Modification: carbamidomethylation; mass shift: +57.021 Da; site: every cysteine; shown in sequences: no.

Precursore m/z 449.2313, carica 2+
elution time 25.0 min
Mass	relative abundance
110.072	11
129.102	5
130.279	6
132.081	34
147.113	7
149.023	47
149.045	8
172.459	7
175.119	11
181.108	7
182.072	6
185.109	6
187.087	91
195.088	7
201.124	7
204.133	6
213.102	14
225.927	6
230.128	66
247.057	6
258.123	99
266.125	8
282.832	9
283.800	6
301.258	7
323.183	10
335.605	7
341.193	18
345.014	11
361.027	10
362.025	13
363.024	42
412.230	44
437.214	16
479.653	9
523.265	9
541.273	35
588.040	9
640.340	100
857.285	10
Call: AWVEAHGK
ID confidence: confident
PTMs: none; Monoisotopic mass: 896.4505 Da; Precursor mass error: -2.7 ppm; Protein: Stress-70 protein, mitochondrial (HSPA9, P38646); Species: Homo sapiens; Neutral mass: 896.448 Da; Order not fixed by the main ion series: A1-W2
Matched peaks: {"imm H": 110.072, "y1-H2O": 129.102, "y1": 147.113, "internal-HG": 195.088, "y2": 204.133, "a2": 230.128, "b2": 258.123, "internal-AHG": 266.125, "y3-H2O": 323.183, "y3": 341.193, "y4": 412.230, "internal-VEAH": 437.214, "y5-H2O": 523.265, "y5": 541.273, "y6": 640.340}

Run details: Derived from Homo sapiens. Fragmentation type: HCD.